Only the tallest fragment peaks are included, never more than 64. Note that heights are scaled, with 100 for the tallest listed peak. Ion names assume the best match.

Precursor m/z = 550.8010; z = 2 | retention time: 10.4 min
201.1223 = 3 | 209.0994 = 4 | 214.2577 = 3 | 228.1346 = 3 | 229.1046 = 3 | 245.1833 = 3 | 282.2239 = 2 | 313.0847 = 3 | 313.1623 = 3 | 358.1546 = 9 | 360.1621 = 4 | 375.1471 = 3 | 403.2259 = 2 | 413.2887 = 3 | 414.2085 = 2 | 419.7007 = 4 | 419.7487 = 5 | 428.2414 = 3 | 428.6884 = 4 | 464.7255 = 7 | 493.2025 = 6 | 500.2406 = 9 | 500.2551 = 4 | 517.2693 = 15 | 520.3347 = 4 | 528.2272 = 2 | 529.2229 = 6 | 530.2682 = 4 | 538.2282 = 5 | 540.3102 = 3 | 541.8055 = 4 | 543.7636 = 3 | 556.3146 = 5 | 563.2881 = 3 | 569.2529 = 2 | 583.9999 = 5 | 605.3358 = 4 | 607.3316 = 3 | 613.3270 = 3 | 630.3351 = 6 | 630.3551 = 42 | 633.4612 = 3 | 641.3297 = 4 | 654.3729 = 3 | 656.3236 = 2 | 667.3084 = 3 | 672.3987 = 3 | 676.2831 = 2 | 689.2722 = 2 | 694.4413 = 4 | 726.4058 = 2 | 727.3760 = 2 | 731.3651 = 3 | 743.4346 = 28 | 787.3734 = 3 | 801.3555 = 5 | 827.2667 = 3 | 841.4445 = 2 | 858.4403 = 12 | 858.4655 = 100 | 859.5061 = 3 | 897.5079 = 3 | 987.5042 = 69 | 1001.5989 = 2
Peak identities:
m/z 403.2259: y3 +VER
m/z 517.2693: y4 +N
m/z 630.3551: y5 +L
m/z 743.4346: y6 +I
m/z 858.4655: y7 +D
m/z 987.5042: y8 +E
m/z 358.1546: b3 +IED
m/z 500.2406: y4-NH3
m/z 613.3270: y5-NH3
m/z 726.4058: y6-NH3
m/z 841.4445: y7-NH3
m/z 228.1346: internal LN
Best candidate: IEDILNVER (0.99)
Calculated mass: 1099.5873 Da
Precursor mass error: +0.1 ppm
Share of listed intensity explained: 60%
Bond coverage: 6 of 8
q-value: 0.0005
From protein: AP2 domain transcription factor, putative (PBANKA_0909600, A0A509APM3)
Precursor neutral mass: 1099.587 Da
Residues the ladder does not order: V7-R9

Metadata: Protease used: trypsin.